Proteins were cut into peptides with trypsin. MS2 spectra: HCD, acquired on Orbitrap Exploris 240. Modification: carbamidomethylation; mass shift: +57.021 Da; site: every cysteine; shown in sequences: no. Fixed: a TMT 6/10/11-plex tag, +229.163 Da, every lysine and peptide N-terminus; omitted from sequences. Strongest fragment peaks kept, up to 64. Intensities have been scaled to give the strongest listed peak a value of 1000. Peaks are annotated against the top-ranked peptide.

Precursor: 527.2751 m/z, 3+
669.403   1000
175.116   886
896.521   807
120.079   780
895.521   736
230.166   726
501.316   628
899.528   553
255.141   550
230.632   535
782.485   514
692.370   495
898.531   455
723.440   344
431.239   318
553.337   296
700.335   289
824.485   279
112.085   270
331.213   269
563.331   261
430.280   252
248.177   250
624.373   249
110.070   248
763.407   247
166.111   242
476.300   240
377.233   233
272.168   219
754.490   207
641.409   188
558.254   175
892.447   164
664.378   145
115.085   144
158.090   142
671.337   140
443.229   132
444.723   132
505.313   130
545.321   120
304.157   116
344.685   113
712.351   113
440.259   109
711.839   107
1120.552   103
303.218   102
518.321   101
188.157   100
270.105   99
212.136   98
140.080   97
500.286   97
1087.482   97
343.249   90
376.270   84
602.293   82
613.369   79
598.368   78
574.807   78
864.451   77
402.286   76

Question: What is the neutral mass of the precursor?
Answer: 1578.803 Da [(m/z − 1.00728) × 3].

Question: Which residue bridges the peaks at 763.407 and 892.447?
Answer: The residue mass of glutamate (E) is 129.043, which matches the gap of 129.040.

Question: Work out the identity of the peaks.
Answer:
ion	m/z
y1 +R	175.12
y2 +R	331.21
y2 2+	166.11
y3 2+ +E	230.63
y5 2+ +LD	344.69
y7 2+ +AE	444.72
y10 2+ +VSE	602.29
b1 +F	377.23
b2 +V	476.30
b3 +S	563.33
b4 +E	692.37
b5 +A	763.41
b6 +E	892.45
b8 +LD	1120.55
y1-NH3	158.09
y3-NH3	443.23
y4-NH3	558.25
y5-NH3	671.34
y9-NH3	1087.48
b3-H2O	545.32
a4	664.38
a6	864.45
imm R-NH3	112.09
imm F	120.08
tag ion	230.17

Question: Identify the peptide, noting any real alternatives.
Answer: FVSEAELDERR (high)

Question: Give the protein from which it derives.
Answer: PSME3-interacting protein (Psme3ip1, Q91WE2), residues 15 to 25.

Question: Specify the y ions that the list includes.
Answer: y1, y2, y3, y5, y7 and y10.

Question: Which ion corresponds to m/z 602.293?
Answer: m/z 602.293 corresponds to y10 2+, i.e. the last 10 residues (VSEAELDERR), charge 2+.

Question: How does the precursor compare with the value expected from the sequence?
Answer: The calculated value is m/z 527.2808, and the resulting error is -10.7 ppm.